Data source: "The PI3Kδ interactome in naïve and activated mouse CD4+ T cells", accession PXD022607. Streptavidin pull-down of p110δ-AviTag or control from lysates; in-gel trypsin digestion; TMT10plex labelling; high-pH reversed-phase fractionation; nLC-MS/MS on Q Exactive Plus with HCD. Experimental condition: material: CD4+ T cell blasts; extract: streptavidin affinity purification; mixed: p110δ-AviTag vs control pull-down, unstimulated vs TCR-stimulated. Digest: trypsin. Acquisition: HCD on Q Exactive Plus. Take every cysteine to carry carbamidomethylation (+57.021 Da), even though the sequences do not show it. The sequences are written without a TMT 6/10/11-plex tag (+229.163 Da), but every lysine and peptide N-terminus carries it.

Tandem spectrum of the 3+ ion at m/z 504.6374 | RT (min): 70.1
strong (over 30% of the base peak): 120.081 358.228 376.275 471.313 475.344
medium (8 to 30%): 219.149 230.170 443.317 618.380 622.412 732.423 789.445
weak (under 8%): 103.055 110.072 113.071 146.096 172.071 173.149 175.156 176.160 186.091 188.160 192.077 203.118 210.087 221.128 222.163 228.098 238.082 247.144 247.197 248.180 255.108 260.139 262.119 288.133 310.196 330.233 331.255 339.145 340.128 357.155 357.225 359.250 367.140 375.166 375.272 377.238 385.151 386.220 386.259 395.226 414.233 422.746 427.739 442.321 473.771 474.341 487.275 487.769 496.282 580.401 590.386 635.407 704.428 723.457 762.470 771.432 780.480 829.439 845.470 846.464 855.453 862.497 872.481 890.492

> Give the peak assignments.
y1 +K	376.275
y2 +V	475.344
y3 +F	622.412
y4 +T	723.457
y5 +G	780.480
b1 +Q	358.228
b2 +I	471.313
b3 +F	618.380
b4 +N	732.423
b5 +G	789.445
b6 +T	890.492
y1-NH3	359.250
y5-H2O	762.470
b5-H2O	771.432
b6-H2O	872.481
a1	330.233
a2	443.317
a3	590.386
a4	704.428
a6	862.497
internal-NG	172.071
internal-FV-CO	219.149
internal-FV	247.144
internal-FN	262.119
immonium F	120.081
cleaved tag	230.170

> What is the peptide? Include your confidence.
QIFNGTFVK
ID confidence: firm

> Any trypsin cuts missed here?
None present.

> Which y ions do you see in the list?
y1, y2, y3, y4 and y5.

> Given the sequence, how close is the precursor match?
Since the calculated m/z is 504.6377, the error works out to -0.6 ppm.